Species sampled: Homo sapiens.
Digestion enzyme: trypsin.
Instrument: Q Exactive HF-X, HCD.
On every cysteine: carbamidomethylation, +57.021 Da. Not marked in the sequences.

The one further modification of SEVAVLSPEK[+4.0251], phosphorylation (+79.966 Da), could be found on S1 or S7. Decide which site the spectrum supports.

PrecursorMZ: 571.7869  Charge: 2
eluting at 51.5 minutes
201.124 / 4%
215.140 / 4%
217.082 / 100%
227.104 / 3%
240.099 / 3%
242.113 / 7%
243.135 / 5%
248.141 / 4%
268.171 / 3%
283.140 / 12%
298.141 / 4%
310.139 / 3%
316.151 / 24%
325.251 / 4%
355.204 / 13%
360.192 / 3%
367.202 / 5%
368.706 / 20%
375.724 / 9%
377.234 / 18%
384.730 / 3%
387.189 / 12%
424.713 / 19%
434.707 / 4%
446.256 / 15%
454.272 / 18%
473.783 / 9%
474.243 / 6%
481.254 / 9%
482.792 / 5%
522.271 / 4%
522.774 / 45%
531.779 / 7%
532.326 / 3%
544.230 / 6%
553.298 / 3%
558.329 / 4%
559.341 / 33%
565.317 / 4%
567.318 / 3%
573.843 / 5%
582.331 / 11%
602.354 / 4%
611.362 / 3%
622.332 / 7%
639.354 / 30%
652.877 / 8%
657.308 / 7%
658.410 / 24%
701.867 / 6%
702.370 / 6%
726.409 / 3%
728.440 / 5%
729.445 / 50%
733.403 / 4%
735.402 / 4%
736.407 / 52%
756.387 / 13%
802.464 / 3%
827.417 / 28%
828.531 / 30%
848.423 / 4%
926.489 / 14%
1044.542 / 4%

The position is S7, as in SEVAVLS[+79.9663]PEK[+4.0251]. The evidence from b2 at 217.082, b3 at 316.151 and y7 at 827.417 fits S7 and not S1.

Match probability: 0.99
Assignments: 377.23 [y3] | 544.23 [y4] | 657.31 [y5] | 756.39 [y6] | 827.42 [y7] | 926.49 [y8] | 217.08 [b2] | 316.15 [b3] | 387.19 [b4] | 446.26 [y4-H3PO4] | 559.34 [y5-H3PO4] | 658.41 [y6-H3PO4] | 729.45 [y7-H3PO4] | 298.14 [b3-H2O] | 227.10 [int(PE)]